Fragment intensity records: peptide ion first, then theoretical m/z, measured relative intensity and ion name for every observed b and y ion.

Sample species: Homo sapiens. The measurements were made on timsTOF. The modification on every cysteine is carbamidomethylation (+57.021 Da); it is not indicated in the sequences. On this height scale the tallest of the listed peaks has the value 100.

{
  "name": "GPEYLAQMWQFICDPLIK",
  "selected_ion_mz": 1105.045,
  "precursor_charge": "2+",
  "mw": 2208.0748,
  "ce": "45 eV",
  "x": [470.334, 560.271, 585.361, 631.309, 745.391, 759.367, 858.475, 890.408, 1005.544, 1133.602, 1319.682],
  "abundance": [62, 100, 46, 53, 39, 41, 35, 65, 35, 53, 72],
  "ion": ["y(4)", "b(5)", "y(5)", "b(6)", "y(6)", "b(7)", "y(7)", "b(8)", "y(8)", "y(9)", "y(10)"]
}

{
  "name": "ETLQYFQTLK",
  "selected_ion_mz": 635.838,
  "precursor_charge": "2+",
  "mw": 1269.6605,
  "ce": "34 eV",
  "x": [231.098, 260.197, 361.245, 472.240, 489.303, 635.304, 636.372, 782.372, 799.435, 910.430, 927.493, 1040.578, 1141.625],
  "abundance": [15, 14, 28, 16, 19, 11, 35, 24, 100, 32, 26, 30, 14],
  "ion": ["b(2)", "y(2)", "y(3)", "b(4)", "y(4)", "b(5)", "y(5)", "b(6)", "y(6)", "b(7)", "y(7)", "y(8)", "y(9)"]
}

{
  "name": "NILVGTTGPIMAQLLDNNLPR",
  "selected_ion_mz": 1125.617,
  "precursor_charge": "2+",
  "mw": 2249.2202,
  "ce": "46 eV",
  "x": [272.172, 341.218, 385.256, 440.287, 497.308, 499.299, 598.356, 613.342, 699.404, 728.369, 756.425, 841.453, 853.478, 954.537, 966.562, 1082.595, 1097.602, 1153.632, 1168.639, 1284.673, 1296.698, 1409.782, 1494.810, 1522.866, 1551.831, 1652.879],
  "abundance": [15, 87, 54, 100, 28, 46, 78, 46, 81, 37, 89, 37, 47, 42, 45, 72, 47, 51, 92, 19, 38, 32, 55, 15, 46, 45],
  "ion": ["y(2)", "b(3)", "y(3)", "b(4)", "b(5)", "y(4)", "b(6)", "y(5)", "b(7)", "y(6)", "b(8)", "y(7)", "b(9)", "y(8)", "b(10)", "y(9)", "b(11)", "y(10)", "b(12)", "y(11)", "b(13)", "b(14)", "y(13)", "b(15)", "y(14)", "y(15)"]
}

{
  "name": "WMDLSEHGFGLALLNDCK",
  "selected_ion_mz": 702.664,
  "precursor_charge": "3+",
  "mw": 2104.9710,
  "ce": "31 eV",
  "x": [307.143, 318.127, 422.170, 433.154, 536.213, 580.745, 637.287, 649.297, 672.806, 672.840, 729.348, 762.381, 780.877, 833.419, 837.419, 894.933, 946.503, 960.453, 1003.524, 1150.593, 1207.614, 1273.567],
  "abundance": [40, 45, 29, 40, 25, 35, 100, 37, 47, 44, 43, 14, 51, 17, 26, 30, 16, 27, 12, 20, 15, 30],
  "ion": ["y(2)", "b(2)", "y(3)", "b(3)", "y(4)", "b(10)(2+)", "b(11)(2+)", "y(5)", "b(12)(2+)", "y(12)(2+)", "b(13)(2+)", "y(6)", "y(14)(2+)", "y(7)", "y(15)(2+)", "y(16)(2+)", "y(8)", "y(17)(2+)", "y(9)", "y(10)", "y(11)", "b(11)"]
}

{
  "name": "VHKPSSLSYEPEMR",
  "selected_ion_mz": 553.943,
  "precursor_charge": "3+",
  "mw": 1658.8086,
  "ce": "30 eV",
  "x": [237.135, 306.159, 318.677, 412.684, 418.735, 435.202, 500.267, 512.742, 532.255, 549.314, 636.346, 661.297, 677.836, 712.348, 749.430, 824.361, 911.393, 999.526, 1128.568, 1198.541, 1295.594],
  "abundance": [18, 54, 57, 56, 47, 20, 35, 100, 23, 26, 42, 48, 49, 49, 55, 38, 58, 23, 27, 31, 19],
  "ion": ["b(2)", "y(2)", "b(6)(2+)", "y(6)(2+)", "b(8)(2+)", "y(3)", "b(9)(2+)", "y(8)(2+)", "y(4)", "b(5)", "b(6)", "y(5)", "b(12)(2+)", "y(12)(2+)", "b(7)", "y(6)", "y(7)", "b(9)", "b(10)", "y(10)", "y(11)"]
}

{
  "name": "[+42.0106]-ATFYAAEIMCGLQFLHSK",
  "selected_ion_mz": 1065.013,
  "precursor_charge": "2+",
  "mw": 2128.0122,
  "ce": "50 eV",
  "x": [234.145, 362.171, 371.204, 484.288, 525.234, 596.271, 631.356, 667.309, 759.415, 796.351, 872.499, 909.435, 929.520, 1040.476, 1089.551, 1220.591, 1257.528, 1333.676, 1462.718, 1498.671, 1604.792],
  "abundance": [27, 20, 41, 25, 100, 58, 75, 22, 21, 37, 17, 47, 40, 23, 26, 25, 19, 50, 27, 12, 46],
  "ion": ["y(2)", "b(3)", "y(3)", "y(4)", "b(4)", "b(5)", "y(5)", "b(6)", "y(6)", "b(7)", "y(7)", "b(8)", "y(8)", "b(9)", "y(9)", "y(10)", "b(11)", "y(11)", "y(12)", "b(13)", "y(14)"]
}

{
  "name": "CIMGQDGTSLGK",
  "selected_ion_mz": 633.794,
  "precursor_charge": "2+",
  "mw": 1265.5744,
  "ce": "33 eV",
  "x": [274.122, 317.218, 404.250, 405.162, 462.184, 505.298, 562.320, 590.242, 677.346, 705.269, 762.291, 805.405, 862.427, 950.371, 993.467, 1106.551],
  "abundance": [100, 29, 9, 21, 11, 17, 15, 15, 21, 26, 19, 40, 52, 38, 40, 12],
  "ion": ["b(2)", "y(3)", "y(4)", "b(3)", "b(4)", "y(5)", "y(6)", "b(5)", "y(7)", "b(6)", "b(7)", "y(8)", "y(9)", "b(9)", "y(10)", "y(11)"]
}

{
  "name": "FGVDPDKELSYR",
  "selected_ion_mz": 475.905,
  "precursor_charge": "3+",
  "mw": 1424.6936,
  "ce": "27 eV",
  "x": [304.166, 398.222, 419.193, 425.214, 455.735, 501.251, 504.261, 516.245, 538.298, 561.775, 611.309, 626.298, 631.272, 639.820, 667.341, 759.367, 795.436, 888.410, 910.463, 1001.494, 1007.516, 1122.543],
  "abundance": [14, 37, 13, 56, 29, 21, 100, 27, 20, 55, 21, 34, 23, 87, 33, 12, 9, 34, 13, 23, 17, 15],
  "ion": ["b(3)", "y(6)(2+)", "b(4)", "y(3)", "y(7)(2+)", "b(9)(2+)", "y(8)(2+)", "b(5)", "y(4)", "y(9)(2+)", "y(10)(2+)", "b(11)(2+)", "b(6)", "y(11)(2+)", "y(5)", "b(7)", "y(6)", "b(8)", "y(7)", "b(9)", "y(8)", "y(9)"]
}

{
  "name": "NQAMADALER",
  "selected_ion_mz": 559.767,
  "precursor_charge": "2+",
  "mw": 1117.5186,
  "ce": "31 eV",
  "x": [314.146, 417.246, 488.283, 603.310, 674.347, 805.387, 815.372, 876.424, 1004.483],
  "abundance": [73, 100, 24, 31, 73, 46, 28, 67, 94],
  "ion": ["b(3)", "y(3)", "y(4)", "y(5)", "y(6)", "y(7)", "b(8)", "y(8)", "y(9)"]
}

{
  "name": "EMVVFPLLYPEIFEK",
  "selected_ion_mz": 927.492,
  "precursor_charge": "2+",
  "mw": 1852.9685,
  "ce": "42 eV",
  "x": [261.090, 360.159, 459.227, 606.296, 762.403, 925.467, 1038.551, 1151.635, 1248.688, 1395.756, 1494.824],
  "abundance": [45, 100, 73, 51, 70, 35, 95, 36, 43, 17, 32],
  "ion": ["b(2)", "b(3)", "b(4)", "b(5)", "y(6)", "y(7)", "y(8)", "y(9)", "y(10)", "y(11)", "y(12)"]
}

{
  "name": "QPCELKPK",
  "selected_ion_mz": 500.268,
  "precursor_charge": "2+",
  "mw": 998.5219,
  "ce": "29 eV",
  "x": [244.166, 372.261, 386.149, 485.345, 515.192, 614.387, 774.418, 853.424, 871.471],
  "abundance": [100, 42, 32, 92, 49, 38, 56, 44, 47],
  "ion": ["y(2)", "y(3)", "b(3)", "y(4)", "b(4)", "y(5)", "y(6)", "b(7)", "y(7)"]
}